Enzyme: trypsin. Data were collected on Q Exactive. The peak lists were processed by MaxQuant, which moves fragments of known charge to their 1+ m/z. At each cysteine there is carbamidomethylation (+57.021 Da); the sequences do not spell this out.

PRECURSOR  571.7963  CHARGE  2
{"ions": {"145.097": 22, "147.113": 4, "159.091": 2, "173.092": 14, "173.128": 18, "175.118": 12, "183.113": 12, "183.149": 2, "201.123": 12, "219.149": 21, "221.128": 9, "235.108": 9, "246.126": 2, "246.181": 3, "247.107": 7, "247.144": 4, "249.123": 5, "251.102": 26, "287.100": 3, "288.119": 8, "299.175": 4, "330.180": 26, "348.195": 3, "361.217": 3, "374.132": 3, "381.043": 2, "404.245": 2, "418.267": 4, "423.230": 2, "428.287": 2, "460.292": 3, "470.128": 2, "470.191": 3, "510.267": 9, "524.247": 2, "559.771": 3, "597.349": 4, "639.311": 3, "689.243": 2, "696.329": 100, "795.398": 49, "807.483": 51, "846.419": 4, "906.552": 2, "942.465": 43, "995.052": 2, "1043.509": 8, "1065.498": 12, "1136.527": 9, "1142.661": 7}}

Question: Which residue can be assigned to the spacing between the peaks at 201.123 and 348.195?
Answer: The gap is 147.072, which matches phenylalanine (F), residue mass 147.068.

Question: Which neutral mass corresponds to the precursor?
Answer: (m/z − 1.00728) × 2 = 1141.578 Da.

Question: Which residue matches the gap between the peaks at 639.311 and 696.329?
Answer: They sit 57.018 apart, and that matches glycine (G) (residue mass 57.021).

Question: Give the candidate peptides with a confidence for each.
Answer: VTFVGESFTR, probability 0.99

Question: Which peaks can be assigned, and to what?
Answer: a2 = 173.128 | y1 = 175.118 | b2-H2O = 183.113 | b2 = 201.123 | FV-CO internal = 219.149 | TF-CO internal = 221.128 | SF internal = 235.108 | FV internal = 247.144 | TF internal = 249.123 | b3-H2O = 330.180 | b3 = 348.195 | y3 = 423.230 | y4 = 510.267 | y5 = 639.311 | y6 = 696.329 | y7 = 795.398 | y8 = 942.465 | y9 = 1043.509

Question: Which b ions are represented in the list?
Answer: b2 and b3.

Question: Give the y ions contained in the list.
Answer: y1, y3, y4, y5, y6, y7, y8 and y9.